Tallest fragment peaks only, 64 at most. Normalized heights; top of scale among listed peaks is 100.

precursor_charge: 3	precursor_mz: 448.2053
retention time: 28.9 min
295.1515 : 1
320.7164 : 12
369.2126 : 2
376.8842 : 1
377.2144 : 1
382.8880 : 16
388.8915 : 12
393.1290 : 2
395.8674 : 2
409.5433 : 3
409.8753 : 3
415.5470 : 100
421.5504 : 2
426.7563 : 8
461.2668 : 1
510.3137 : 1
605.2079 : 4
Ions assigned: 320.7164 [y5++]; 426.7563 [y7++ +PD]; 510.3137 [y4-NH3]; 461.2668 [y8-H3PO4++]; 393.1290 [b3-H3PO4]; 605.2079 [b5-H3PO4]; 415.5470 [parent-H3PO4+++]
Putative peptide: S[Phospho]RS[Phospho]PDLVRPR
Certainty: 0.90
Chemical formula: C49H89N19O21P2; Theoretical neutral mass: 1341.5956 Da; Cleavages seen: 2 of 9; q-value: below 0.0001; From protein: DEAD-box ATP-dependent RNA helicase 40 (RH40, Q9SQV1); Location: 956-965; Protein's organism: Arabidopsis thaliana; Precursor neutral mass: 1341.594 Da

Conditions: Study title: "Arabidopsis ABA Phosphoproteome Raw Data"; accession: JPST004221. Source species: Arabidopsis thaliana. The sample: strain: Col-0; genotype: wild type; material: shoot; treatment: abscisic acid (ABA); dose: 50 µM; time: 90 min; extract: phosphopeptide enrichment (HAMMOC). Proteins were cut into peptides with trypsin. Acquisition: HCD on Q Exactive.